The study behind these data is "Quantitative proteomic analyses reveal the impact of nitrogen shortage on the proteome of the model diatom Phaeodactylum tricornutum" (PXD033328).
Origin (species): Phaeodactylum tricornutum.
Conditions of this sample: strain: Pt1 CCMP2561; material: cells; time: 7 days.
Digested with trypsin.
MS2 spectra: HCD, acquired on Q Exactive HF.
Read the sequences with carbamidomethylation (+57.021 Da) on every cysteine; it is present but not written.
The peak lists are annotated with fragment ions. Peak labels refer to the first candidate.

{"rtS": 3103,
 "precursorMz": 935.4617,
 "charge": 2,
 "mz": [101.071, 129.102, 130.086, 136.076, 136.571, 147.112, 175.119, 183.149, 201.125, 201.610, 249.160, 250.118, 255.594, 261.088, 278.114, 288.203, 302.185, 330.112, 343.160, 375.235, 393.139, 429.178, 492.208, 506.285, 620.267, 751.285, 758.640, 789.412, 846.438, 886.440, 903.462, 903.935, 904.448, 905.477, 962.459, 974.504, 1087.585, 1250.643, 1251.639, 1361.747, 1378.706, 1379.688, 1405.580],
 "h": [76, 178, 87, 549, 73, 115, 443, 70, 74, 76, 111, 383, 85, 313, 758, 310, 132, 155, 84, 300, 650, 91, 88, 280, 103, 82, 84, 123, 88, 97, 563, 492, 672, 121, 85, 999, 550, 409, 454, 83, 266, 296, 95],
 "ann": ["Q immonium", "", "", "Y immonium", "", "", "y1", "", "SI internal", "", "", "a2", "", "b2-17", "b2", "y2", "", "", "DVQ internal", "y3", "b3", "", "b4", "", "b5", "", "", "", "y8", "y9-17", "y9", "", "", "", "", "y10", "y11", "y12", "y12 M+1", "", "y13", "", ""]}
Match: NYDVQYIAGGATQNSIR (secure)
Elemental formula: C80H124N24O28
Theoretical neutral mass: 1868.9017 Da
Precursor mass error: +3.8 ppm
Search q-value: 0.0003
Protein's organism: Phaeodactylum tricornutum
Observed mass: 1868.909 Da
Order taken from the database: N1-Y2, G10-N14